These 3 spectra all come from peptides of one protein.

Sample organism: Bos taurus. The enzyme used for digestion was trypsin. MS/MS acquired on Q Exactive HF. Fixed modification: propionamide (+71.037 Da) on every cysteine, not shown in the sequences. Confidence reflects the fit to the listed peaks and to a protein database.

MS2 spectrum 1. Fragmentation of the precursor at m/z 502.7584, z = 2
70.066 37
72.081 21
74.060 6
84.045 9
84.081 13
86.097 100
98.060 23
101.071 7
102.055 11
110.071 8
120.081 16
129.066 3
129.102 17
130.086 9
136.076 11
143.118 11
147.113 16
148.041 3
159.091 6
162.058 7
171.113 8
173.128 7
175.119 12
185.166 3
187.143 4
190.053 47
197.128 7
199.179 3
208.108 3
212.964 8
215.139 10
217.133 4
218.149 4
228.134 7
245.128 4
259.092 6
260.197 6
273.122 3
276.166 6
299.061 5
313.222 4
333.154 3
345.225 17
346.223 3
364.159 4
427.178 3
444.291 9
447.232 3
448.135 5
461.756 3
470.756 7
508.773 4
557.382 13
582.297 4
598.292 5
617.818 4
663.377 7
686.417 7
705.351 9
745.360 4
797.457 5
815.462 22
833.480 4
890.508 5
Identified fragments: immonium V = 72.08 | immonium E-H2O = 84.05 | immonium L/I = 86.10 | immonium E = 102.06 | internal-GL-CO = 143.12 | a(1) = 162.06 | internal-GL = 171.11 | y(1) = 175.12 | b(1) = 190.05 | internal-EE = 259.09 | y(3) = 345.23 | y(4) = 444.29 | b(3) = 448.14 | prec-CH4SO++ = 470.76 | y(5) = 557.38 | y(6) = 686.42 | y(7)-H2O = 797.46 | y(7) = 815.46
Interpretation: [Acetyl]-M[Oxidation]EELVGLR (0.99)

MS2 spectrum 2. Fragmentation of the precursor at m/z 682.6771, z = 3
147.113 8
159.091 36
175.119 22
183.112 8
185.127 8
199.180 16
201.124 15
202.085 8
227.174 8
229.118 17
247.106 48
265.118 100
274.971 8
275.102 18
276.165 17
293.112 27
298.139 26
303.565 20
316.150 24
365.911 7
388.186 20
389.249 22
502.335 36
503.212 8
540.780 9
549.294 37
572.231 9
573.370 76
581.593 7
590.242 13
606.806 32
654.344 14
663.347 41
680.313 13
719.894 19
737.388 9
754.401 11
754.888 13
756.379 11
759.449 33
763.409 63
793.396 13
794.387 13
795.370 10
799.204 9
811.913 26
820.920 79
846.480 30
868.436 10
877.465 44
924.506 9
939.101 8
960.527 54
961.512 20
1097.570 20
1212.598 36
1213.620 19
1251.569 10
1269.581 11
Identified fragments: immonium W = 159.09 | y(1) = 175.12 | internal-SL-H2O = 183.11 | internal-AL = 185.13 | internal-LL-CO = 199.18 | internal-SL = 201.12 | internal-LL = 227.17 | internal-LD = 229.12 | a(2) = 265.12 | b(2)-H2O = 275.10 | y(2) = 276.17 | b(2) = 293.11 | internal-LDS-H2O = 298.14 | internal-LDS = 316.15 | b(3)-H2O = 388.19 | y(3) = 389.25 | y(4) = 502.34 | b(4)-H2O = 503.21 | y(9)-NH3++ = 540.78 | y(9)++ = 549.29 | y(5) = 573.37 | b(5)-H2O = 590.24 | y(10)++ = 606.81 | y(11)-H2O++ = 654.34 | y(11)++ = 663.35 | y(12)++ = 719.89 | y(13)-H2O++ = 754.40 | y(13)-NH3++ = 754.89 | y(6) = 759.45 | y(13)++ = 763.41 | y(14)-H2O++ = 811.91 | y(14)++ = 820.92 | y(7) = 846.48 | y(15)++ = 877.47 | y(8) = 960.53 | y(9) = 1097.57 | y(10) = 1212.60 | b(11)-H2O = 1269.58
Interpretation: EYLDSLLDHNSWALLTR (0.90)

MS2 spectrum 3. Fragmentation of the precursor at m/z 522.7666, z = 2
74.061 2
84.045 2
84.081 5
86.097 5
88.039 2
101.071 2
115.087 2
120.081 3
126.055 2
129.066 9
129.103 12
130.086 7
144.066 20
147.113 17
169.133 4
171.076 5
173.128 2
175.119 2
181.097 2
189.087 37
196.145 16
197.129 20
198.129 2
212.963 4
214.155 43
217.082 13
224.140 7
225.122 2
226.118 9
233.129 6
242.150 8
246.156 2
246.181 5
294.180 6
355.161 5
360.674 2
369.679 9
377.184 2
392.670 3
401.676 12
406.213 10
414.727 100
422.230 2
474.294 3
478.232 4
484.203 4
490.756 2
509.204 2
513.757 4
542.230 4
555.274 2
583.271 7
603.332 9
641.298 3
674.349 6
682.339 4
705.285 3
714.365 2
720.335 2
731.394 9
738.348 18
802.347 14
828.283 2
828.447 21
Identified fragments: immonium T = 74.06 | immonium E-H2O = 84.05 | immonium K-NH3 = 84.08 | a(1) = 88.04 | immonium Q = 101.07 | y(1)-H2O = 129.10 | y(1)-NH3 = 130.09 | y(1) = 147.11 | a(2) = 189.09 | b(2) = 217.08 | internal-PQ = 226.12 | y(2) = 246.18 | internal-PQE = 355.16 | y(7)-NH3++ = 406.21 | y(7)++ = 414.73 | y(4) = 474.29 | internal-PQEE = 484.20 | prec-H2O++ = 513.76 | internal-PQEEV = 583.27 | y(5) = 603.33 | internal-PQEEVV = 682.34 | y(6)-NH3 = 714.37 | y(6) = 731.39 | y(7) = 828.45
Interpretation: DTPQEEVVK (0.99)

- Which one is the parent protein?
  Chloride voltage-gated channel Ka (CLCNKA, E1B792).

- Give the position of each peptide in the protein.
  MEELVGLR (1-8), EYLDSLLDHNSWALLTR (356-372), DTPQEEVVK (561-569).

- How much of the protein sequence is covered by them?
  34 of 687 residues (5%).